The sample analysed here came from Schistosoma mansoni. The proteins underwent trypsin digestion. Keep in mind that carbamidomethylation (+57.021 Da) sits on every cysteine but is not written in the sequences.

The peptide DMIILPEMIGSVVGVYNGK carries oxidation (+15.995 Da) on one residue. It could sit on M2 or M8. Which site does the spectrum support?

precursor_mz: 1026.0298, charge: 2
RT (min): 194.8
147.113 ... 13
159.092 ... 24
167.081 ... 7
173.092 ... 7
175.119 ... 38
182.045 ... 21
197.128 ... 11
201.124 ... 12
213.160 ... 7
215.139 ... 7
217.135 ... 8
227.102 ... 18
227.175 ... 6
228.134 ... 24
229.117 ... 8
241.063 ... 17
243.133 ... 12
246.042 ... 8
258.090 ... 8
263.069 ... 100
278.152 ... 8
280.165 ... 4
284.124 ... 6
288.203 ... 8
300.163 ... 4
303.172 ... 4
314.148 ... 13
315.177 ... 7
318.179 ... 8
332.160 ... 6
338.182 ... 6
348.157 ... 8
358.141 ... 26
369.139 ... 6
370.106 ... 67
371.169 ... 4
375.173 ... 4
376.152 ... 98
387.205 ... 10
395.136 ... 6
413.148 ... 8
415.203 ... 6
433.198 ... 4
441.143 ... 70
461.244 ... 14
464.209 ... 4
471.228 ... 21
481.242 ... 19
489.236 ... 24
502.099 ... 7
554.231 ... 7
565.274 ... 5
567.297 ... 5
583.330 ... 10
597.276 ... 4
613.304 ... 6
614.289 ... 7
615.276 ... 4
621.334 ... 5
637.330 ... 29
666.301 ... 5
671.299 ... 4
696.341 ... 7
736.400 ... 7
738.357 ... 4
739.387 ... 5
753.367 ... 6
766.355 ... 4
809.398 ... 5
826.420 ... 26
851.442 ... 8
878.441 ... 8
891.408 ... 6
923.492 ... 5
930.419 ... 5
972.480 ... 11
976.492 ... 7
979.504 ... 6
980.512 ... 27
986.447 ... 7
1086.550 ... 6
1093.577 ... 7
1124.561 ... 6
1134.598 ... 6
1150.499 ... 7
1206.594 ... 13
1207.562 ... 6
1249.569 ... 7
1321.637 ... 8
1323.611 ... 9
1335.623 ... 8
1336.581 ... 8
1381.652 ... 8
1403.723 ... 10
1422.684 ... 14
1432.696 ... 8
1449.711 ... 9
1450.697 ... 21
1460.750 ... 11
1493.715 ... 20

The modification is placed on M2, which gives DM[Oxidation]IILPEMIGSVVGVYNGK. What is seen for b2+ at 263.069, b3+ at 376.152 and b4+ at 489.236 fits M2 and does not fit M8.

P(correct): 0.99
Marked peaks:
  147.113 y1+
  263.069 b2+
  318.179 y3+
  348.157 a3+
  358.141 b3-H2O+
  376.152 b3+
  461.244 a4+
  464.209 y4-NH3+
  471.228 b4-H2O+
  481.242 y4+
  489.236 b4+
  615.276 PEMIGS internal
  637.330 y6+
  736.400 y7+
  979.504 y10+
  1432.696 y14-NH3+